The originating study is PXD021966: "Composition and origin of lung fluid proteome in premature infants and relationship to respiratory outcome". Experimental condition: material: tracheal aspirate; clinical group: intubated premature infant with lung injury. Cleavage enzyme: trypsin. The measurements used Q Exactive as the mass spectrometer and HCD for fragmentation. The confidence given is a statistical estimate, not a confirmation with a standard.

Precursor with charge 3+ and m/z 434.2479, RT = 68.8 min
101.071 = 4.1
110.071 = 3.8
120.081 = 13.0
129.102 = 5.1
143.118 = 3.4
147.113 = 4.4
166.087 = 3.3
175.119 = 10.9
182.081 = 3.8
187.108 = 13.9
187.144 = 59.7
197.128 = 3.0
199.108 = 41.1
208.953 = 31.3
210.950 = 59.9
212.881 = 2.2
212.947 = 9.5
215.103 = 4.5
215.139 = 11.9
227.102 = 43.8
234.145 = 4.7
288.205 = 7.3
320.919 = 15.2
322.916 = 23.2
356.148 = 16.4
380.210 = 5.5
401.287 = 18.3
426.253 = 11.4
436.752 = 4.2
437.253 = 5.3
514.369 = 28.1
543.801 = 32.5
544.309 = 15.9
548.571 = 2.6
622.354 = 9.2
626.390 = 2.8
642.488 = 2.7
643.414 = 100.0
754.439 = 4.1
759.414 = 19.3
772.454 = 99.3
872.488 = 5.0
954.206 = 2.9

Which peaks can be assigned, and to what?
y1 +K at 147.113 | y2 +S at 234.145 | y5 +QIF at 622.354 | y6 +H at 759.414 | y6++ at 380.210 | y7++ +L at 436.752 | y9++ +DV at 543.801 | b2 +TL at 215.139 | y1-H2O at 129.102 | b2-H2O at 197.128 | a2 at 187.144 | imm(Q) at 101.071 | imm(H) at 110.071 | imm(F) at 120.081

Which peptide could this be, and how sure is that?
TLDVLHQIFSK
Certainty: high, 99%
Competing matches: -

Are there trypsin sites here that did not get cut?
None.

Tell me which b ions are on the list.
b2.

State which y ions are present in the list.
y1, y2, y5, y6, y7 and y9.